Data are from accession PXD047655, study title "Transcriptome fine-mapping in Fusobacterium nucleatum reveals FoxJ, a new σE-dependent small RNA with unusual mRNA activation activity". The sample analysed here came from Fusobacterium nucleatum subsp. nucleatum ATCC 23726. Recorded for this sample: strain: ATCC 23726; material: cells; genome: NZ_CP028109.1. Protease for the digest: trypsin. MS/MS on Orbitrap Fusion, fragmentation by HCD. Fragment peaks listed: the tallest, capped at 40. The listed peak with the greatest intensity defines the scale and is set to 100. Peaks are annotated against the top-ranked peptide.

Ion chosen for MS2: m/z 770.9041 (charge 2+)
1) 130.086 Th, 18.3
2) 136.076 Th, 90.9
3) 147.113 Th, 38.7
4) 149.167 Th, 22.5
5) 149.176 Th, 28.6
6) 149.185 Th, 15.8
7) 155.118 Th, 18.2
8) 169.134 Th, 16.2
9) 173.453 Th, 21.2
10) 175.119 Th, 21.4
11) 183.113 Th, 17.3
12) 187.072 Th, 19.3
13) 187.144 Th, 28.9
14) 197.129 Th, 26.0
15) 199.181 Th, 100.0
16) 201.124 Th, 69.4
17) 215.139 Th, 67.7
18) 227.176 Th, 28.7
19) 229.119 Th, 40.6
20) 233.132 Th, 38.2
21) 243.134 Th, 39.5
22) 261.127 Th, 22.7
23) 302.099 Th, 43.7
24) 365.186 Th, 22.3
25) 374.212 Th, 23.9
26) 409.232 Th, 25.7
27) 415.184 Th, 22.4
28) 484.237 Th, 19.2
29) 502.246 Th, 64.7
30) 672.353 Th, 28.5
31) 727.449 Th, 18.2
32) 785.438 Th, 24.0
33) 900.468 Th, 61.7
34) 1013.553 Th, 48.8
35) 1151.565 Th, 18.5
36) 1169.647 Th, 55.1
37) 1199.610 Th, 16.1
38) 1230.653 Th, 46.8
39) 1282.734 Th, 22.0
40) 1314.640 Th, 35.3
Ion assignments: a2 at 199.18 | y4 at 502.25 | y8 at 900.47 | y9 at 1013.55 | DGE internal at 302.10 | y1 at 147.11 | y12 at 1314.64 | b2 at 227.18 | y6 at 672.35 | y7 at 785.44 | y2-17 at 261.13 | LDGE internal at 415.18 | y3 at 365.19 | y4-18 at 484.24 | y1-17 at 130.09 | y11 at 1199.61
Call: LLDGEIDIAVHSMK - very high
Mods: none; Molecular formula: C67H113N17O22S; Calculated mass: 1539.7967 Da; Explained intensity: 43%; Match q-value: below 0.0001; Species: Fusobacterium nucleatum; Neutral mass: 1539.794 Da; Residues the ladder does not order: G4-E5, A9-V10, S12-M13